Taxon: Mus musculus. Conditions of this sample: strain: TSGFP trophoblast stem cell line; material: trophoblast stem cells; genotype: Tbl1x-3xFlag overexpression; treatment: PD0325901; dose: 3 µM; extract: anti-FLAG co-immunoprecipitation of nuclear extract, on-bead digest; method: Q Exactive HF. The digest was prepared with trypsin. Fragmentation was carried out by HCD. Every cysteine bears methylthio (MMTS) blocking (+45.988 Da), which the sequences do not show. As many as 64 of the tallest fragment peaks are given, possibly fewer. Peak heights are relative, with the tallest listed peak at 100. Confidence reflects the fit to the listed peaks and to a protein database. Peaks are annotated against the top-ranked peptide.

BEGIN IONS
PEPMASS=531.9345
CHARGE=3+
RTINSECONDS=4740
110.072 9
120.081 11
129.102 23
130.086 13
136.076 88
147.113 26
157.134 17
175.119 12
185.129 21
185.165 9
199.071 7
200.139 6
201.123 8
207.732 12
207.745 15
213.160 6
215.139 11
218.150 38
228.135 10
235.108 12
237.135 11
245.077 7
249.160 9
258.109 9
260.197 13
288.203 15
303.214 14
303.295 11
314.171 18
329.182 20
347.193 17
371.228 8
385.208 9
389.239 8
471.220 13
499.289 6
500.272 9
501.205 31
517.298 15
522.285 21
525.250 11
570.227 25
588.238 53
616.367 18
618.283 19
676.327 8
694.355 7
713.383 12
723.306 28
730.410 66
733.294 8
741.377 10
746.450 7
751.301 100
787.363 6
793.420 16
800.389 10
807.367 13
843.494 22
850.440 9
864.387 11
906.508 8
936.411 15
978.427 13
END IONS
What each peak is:
129.102	y(1)-18
130.086	y(1)-17
136.076	imm. Y
147.113	y(1)
200.139	IN-28 internal
228.135	IN internal
258.109	QE internal
260.197	y(2)
371.228	y(3)-18
389.239	y(3)
471.220	NVQE internal
499.289	y(4)-18
500.272	y(4)-17
501.205	b(4)
517.298	y(4)
570.227	b(5)-18
588.238	b(5)
616.367	y(5)
713.383	y(6)-17
723.306	a(6)
730.410	y(6)
733.294	b(6)-18
751.301	b(6)
843.494	y(7)
864.387	b(7)
978.427	b(8)
Leading candidate: RDNDSYINVQEIK (prob. 0.99)
Modifications: none | Elemental formula: C67H108N20O25 | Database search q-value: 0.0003 | Stretches of unproven order: R1-D4